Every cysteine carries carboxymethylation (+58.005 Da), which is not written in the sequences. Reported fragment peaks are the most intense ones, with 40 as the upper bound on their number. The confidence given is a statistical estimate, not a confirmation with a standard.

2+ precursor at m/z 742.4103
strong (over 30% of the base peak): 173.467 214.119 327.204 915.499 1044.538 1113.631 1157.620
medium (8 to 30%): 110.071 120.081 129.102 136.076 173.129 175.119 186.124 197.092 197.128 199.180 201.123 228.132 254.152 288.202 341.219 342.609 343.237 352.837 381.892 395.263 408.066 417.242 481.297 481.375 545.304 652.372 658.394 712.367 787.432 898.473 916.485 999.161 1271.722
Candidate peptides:
1. VNLLEQELQELR (prob. 99%)
Mods: none; Formula: C64H110N18O22; Error: +1.2 ppm; Matched intensity: 53%; Bonds covered: 10 of 11; Protein: Leucine zipper putative tumor suppressor 1 (LZTS1, Q9Y250); Protein positions: 468-479; Measured neutral mass: 1482.806 Da
Ions assigned: 175.119 y1+, 186.124 a2+, 197.092 b2-NH3+, 214.119 b2+, 288.202 y2+, 327.204 b3+, 341.219 internal NLL, 417.242 y3+, 545.304 y4+, 658.394 y5+, 787.432 y6+, 898.473 y7-NH3+, 915.499 y7+, 1044.538 y8+, 1157.620 y9+

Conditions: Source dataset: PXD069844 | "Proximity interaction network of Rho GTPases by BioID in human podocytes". In terms of species, the sample is from Homo sapiens. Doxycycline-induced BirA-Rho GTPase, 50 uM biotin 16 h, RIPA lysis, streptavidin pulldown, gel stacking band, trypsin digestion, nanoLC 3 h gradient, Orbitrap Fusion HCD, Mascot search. Recorded for this sample: material: immortalized podocytes, streptavidin pulldown. The digest was prepared with trypsin. Source instrument: Orbitrap Fusion.